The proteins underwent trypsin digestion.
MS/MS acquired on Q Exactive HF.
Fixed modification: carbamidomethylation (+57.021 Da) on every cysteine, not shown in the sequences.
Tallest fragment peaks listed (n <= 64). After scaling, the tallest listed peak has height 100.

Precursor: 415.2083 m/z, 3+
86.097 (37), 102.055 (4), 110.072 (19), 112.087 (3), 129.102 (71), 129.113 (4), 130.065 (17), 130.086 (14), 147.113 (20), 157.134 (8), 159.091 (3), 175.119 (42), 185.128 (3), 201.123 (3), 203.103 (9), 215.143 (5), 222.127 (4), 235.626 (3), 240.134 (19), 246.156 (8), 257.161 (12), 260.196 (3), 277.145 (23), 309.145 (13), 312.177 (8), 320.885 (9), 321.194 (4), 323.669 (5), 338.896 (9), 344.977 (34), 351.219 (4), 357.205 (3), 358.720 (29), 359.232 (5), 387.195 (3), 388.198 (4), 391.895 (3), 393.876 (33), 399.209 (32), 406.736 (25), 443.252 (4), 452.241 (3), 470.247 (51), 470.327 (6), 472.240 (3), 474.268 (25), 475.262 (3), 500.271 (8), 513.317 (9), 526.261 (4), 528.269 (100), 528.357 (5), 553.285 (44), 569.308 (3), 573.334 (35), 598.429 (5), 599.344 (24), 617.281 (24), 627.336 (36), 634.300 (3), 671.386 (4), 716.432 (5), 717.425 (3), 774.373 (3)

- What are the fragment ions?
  {"y1": 175.12, "y2": 312.18, "y3": 399.21, "y4": 470.25, "y4++": 235.63, "y5": 617.28, "y5++": 309.15, "b5": 528.27, "b6": 627.34, "b7": 774.37, "y4-H2O": 452.24, "y5-CH4SO": 553.29, "y5-CH4SO++": 277.15, "a1": 129.11, "a5": 500.27, "a6": 599.34, "parent-CH4SO+++": 393.88, "Imm-H": 110.07, "Imm-R-NH3": 112.09, "Imm-W": 159.09}

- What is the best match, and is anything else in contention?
  RAGWGVM[+15.9949]ASHR, very strong, 99%

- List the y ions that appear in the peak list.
  y1, y2, y3, y4 and y5.